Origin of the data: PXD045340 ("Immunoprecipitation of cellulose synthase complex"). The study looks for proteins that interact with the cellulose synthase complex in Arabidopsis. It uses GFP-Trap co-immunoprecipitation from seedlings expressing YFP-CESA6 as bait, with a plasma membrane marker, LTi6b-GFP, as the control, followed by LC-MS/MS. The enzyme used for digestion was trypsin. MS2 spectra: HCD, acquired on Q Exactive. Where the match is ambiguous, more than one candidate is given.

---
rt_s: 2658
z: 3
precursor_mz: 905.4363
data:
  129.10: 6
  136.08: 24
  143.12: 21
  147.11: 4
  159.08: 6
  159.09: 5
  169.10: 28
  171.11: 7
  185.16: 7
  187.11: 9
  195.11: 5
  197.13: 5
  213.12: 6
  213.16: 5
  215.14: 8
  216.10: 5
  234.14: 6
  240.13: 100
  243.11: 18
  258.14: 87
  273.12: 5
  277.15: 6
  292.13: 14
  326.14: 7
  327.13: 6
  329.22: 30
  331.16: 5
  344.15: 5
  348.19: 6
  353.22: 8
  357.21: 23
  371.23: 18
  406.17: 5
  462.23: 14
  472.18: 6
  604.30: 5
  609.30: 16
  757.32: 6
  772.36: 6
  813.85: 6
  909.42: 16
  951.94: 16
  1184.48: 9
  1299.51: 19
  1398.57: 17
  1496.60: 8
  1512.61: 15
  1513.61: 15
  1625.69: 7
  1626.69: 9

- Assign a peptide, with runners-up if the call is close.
  VSAVLTNGAYLLNVDC(cam)DHYFNNSK
Estimated confidence: 0.99
Other possibilities: none found

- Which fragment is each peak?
  129.10: y1-H2O; 136.08: imm(Y); 143.12: int. AV-CO; 147.11: y1; 159.08: int. SA; 169.10: b2-H2O; 171.11: int. AV; 185.16: int. VL-CO; 187.11: b2; 197.13: int. LT-H2O; 213.16: int. VL; 215.14: int. LT; 216.10: int. TN; 234.14: y2; 240.13: b3-H2O; 243.11: int. NGA; 258.14: b3; 273.12: int. TNG; 277.15: int. YL; 292.13: int. GAY; 329.22: a4; 331.16: y3-NH3; 344.15: int. TNGA; 348.19: y3; 357.21: b4; 371.23: int. SAVL; 406.17: int. NGAY; 462.23: y4; 609.30: y5; 772.36: y6; 909.42: y7; 1184.48: y9; 1299.51: y10; 1398.57: y11; 1512.61: y12; 1513.61: y12 iso1; 1625.69: y13; 1626.69: y13 iso1